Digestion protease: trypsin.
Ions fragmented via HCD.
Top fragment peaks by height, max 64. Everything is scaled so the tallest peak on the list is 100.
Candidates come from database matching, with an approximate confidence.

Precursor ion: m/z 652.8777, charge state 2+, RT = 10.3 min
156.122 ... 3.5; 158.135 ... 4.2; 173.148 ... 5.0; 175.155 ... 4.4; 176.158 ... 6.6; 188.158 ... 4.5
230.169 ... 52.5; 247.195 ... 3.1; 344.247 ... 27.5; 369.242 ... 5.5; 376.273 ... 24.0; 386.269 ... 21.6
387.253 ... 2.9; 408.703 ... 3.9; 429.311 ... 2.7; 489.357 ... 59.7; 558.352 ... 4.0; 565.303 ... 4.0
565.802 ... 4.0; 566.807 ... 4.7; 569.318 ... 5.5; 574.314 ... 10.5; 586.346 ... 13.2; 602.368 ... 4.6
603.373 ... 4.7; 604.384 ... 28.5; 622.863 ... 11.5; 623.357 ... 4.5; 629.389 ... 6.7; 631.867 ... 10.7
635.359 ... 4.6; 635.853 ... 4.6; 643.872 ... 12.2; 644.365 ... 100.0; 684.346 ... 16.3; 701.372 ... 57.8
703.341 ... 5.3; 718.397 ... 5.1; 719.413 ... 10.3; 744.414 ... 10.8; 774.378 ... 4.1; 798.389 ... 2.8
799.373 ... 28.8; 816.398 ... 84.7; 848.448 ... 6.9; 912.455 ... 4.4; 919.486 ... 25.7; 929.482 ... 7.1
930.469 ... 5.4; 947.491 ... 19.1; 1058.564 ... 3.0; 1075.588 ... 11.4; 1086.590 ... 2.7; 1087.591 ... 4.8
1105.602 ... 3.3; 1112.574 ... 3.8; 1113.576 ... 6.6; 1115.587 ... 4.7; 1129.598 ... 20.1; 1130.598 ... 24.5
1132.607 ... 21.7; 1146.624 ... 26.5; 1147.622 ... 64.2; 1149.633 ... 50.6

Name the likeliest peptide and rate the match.
#1 [+229.1629]-RAEDDLK[+229.1629] (high)

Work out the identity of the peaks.
precursor-NH3 2+ (644.365), b5 (816.398), y2 (489.357), b4 (701.372), whole tag (230.169), b5-NH3 (799.373), y3 (604.384), y6 (919.486), y1 (376.273), b1 (386.269), b4-NH3 (684.346), b3 (586.346), precursor-H2O 2+ (643.872), y4 (719.413), b6 (929.482), y5 (848.448), b3-NH3 (569.318), b6-NH3 (912.455), a3 (558.352), b5 2+ (408.703), b5-H2O (798.389), a2 (429.311)

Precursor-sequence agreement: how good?
The error is -7.1 ppm, given a calculated m/z of 652.8824.